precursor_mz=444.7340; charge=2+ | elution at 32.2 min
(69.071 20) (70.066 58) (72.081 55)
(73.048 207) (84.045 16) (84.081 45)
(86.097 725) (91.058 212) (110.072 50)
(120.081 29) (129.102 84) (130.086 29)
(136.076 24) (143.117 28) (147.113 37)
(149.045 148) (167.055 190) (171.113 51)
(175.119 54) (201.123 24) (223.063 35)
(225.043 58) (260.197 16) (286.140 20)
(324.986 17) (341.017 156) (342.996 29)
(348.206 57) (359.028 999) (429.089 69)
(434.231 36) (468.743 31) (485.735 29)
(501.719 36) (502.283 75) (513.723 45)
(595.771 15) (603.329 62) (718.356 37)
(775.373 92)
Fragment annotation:
mz,ion
70.066,imm P
72.081,imm V
86.097,imm L/I
143.117,a2+
171.113,b2+
175.119,y1+
286.140,b3+
502.283,y4+
603.329,y5+
718.356,y6+
775.373,y7+
Proposed peptide: IGDTPMVR (prob. 0.99)
Modifications: none | Elemental formula: C37H65N11O12S | Cleavages seen: 5 of 7 | Protein: Cystathionine beta-synthase (CBS, P35520) | Neutral mass: 887.453 Da

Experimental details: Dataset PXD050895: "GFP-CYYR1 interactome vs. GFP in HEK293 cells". Organism: Homo sapiens. Conditions of this sample: strain: HEK293; material: cell lysate; extract: GFP-Trap affinity pull-down. Proteins were subjected to digestion with trypsin. These are HCD spectra acquired on Q Exactive HF-X.